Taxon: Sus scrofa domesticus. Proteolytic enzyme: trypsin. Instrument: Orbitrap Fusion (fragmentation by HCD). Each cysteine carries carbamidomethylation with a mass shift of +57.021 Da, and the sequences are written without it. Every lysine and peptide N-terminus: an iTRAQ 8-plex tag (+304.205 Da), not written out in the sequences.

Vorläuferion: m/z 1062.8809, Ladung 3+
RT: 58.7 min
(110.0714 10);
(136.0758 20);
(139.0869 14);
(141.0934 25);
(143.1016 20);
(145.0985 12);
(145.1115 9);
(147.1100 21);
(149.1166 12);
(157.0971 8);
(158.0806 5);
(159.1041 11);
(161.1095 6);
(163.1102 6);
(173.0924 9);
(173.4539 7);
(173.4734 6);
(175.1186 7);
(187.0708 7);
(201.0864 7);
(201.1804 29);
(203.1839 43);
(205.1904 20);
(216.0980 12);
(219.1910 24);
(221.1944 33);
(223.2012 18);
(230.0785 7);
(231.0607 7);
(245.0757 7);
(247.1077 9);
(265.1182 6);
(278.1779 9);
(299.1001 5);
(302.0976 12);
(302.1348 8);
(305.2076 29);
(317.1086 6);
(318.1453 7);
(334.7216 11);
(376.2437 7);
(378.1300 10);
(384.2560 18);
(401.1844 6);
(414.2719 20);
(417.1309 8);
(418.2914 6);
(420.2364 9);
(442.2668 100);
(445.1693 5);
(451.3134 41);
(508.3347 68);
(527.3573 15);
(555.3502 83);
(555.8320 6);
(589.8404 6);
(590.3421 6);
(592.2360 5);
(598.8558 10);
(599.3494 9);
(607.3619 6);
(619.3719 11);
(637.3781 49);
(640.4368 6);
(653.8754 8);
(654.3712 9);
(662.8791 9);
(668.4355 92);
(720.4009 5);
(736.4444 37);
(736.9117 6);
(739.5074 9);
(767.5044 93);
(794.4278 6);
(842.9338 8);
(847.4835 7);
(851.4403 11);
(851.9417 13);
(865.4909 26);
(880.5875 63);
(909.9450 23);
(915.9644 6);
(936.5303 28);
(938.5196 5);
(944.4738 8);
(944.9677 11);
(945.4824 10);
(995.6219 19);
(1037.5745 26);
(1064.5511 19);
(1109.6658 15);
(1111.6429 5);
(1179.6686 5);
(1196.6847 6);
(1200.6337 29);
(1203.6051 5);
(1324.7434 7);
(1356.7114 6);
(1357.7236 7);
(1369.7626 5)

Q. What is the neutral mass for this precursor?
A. Taking the proton mass 1.00728 off the m/z and then multiplying by 3 gives 3185.621 Da.

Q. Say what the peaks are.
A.
451.3134: y_1 +K
508.3347: y_2 +G
637.3781: y_3 +E
736.4444: y_4 +V
865.4909: y_5 +E
936.5303: y_6 +A
1037.5745: y_7 +T
1200.6337: y_8 +Y
1356.7114: y_10 +GV
442.2668: b_1 +H
555.3502: b_2 +I
278.1779: b_2^2
668.4355: b_3 +L
334.7216: b_3^2
767.5044: b_4 +V
384.2560: b_4^2
880.5875: b_5 +I
995.6219: b_6 +N[Deamidated]
1109.6658: b_7 +N
1196.6847: b_8 +S
598.8558: b_8^2
1324.7434: b_9 +Q
662.8791: b_9^2
851.4403: b_12^2 +FDD
915.9644: b_13^2 +E
944.4738: b_14^2 +G
619.3719: y_3-18
847.4835: y_5-18
1179.6686: b_8-17
589.8404: b_8-18^2
590.3421: b_8-17^2
653.8754: b_9-18^2
654.3712: b_9-17^2
842.9338: b_12-17^2
414.2719: a_1
527.3573: a_2
640.4368: a_3
739.5074: a_4
157.0971: int GV
173.0924: int TA
187.0708: int EG
201.0864: int AE
216.0980: int SQ
231.0607: int DD
245.0757: int DE
247.1077: int YT-18
265.1182: int YT
302.0976: int DEG
302.1348: int TAE
317.1086: int N[Deamidated]NS
378.1300: int FDD
110.0714: imm(H)
136.0758: imm(Y)
851.9417: b_12^2 isotope
944.9677: b_14^2 isotope
1357.7236: y_10 isotope

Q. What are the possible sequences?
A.
1. HILVIN[Deamidated]NSQFDDEGVYTAEVEGK (fairly confident, 90%)
2. HILVINN[Deamidated]SQFDDEGVYTAEVEGK (doubtful, 10%)
The doubt is over which residue is modified.

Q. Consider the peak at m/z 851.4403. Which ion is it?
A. It is b_12^2 at m/z 851.4403: the first 12 residues (HILVINNSQFDD), charge 2+.